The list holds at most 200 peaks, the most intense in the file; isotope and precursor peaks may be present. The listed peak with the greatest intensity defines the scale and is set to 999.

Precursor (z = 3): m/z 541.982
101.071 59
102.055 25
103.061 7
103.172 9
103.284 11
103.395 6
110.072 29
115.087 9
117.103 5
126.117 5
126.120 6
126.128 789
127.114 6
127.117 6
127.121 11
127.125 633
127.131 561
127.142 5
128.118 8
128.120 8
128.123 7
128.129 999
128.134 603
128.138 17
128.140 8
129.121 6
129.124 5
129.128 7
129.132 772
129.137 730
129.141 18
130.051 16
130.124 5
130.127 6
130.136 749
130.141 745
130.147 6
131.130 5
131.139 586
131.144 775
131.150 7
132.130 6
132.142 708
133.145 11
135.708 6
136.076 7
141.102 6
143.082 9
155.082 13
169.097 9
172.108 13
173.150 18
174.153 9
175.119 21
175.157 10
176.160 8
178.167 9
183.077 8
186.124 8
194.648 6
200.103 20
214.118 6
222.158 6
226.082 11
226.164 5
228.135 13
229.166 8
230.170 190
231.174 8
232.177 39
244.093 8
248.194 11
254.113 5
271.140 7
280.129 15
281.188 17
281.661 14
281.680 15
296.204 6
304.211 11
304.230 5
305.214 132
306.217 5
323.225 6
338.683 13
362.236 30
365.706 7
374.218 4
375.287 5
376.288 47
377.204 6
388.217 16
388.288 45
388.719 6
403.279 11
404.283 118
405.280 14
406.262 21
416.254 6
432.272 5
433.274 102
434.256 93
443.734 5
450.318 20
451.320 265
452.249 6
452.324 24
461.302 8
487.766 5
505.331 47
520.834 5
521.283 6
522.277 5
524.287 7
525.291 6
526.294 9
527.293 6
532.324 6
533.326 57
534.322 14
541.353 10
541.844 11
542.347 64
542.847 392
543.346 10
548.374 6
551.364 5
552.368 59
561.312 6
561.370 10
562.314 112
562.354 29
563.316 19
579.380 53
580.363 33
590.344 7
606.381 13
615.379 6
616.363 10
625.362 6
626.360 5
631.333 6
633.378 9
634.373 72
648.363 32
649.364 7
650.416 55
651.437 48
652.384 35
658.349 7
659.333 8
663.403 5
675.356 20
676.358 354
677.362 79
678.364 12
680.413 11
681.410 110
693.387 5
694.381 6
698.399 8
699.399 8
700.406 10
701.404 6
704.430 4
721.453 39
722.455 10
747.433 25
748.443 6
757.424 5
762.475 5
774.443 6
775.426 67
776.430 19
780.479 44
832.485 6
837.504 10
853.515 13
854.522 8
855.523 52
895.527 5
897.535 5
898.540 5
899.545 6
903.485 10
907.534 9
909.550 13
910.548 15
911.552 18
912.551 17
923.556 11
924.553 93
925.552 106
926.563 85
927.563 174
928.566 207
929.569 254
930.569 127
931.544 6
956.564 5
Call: (tmtpro)-GAENVQAAQK(tmtpro) (prob. 99%)
Chemical formula: C57[13C]14H120N16[15N]4O22
Calculated monoisotopic mass: 1622.9237 Da
Share of listed intensity explained: 74%
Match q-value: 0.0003
Residues whose order the peaks leave open: none
Explained peaks: 128.129 -> reporter ion, 126.128 -> reporter ion, 131.144 -> reporter ion, 129.132 -> reporter ion, 130.136 -> reporter ion, 130.141 -> reporter ion, 129.137 -> reporter ion, 132.142 -> reporter ion, 127.125 -> reporter ion, 128.134 -> reporter ion, 131.139 -> reporter ion, 127.131 -> reporter ion, 676.358 -> b4, 451.320 -> y1, 305.214 -> cleaved tag, 562.314 -> b3, 433.274 -> b2, 677.362 -> b4 isotope, 775.426 -> b5, 101.071 -> imm(Q), 650.416 -> y3, 579.380 -> y2, 721.453 -> y4, 648.363 -> a4, 362.236 -> b1, 562.354 -> y2-17, 747.433 -> a5, 102.055 -> imm(E), 452.324 -> y1 isotope, 776.430 -> b5 isotope, 563.316 -> b3 isotope, 129.141 -> reporter ion, 128.138 -> reporter ion, 281.680 -> y2-17^2+, 534.322 -> a3, 405.280 -> a2, 678.364 -> b4 2nd isotope, 127.121 -> reporter ion, 133.145 -> reporter ion, 561.370 -> y2-18, 903.485 -> b6, 722.455 -> y4 isotope, 659.333 -> b4-17, 128.140 -> reporter ion, 649.364 -> a4 isotope, 271.140 -> int QAA, 128.123 -> reporter ion, 129.128 -> reporter ion, 658.349 -> b4-18, 131.150 -> reporter ion, 748.443 -> a5 isotope, 126.120 -> reporter ion, 130.147 -> reporter ion, 832.485 -> y5-17, 931.544 -> y6-17, 306.217 -> cleaved tag isotope, 126.117 -> reporter ion, 226.164 -> y1^2+, 757.424 -> b5-18, 704.430 -> y4-17

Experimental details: Source species: Arabidopsis thaliana. Experimental condition: material: seedlings; medium: MS solid medium. The enzyme used for digestion was trypsin. Fragment spectra were generated by HCD and measured on Q Exactive HF.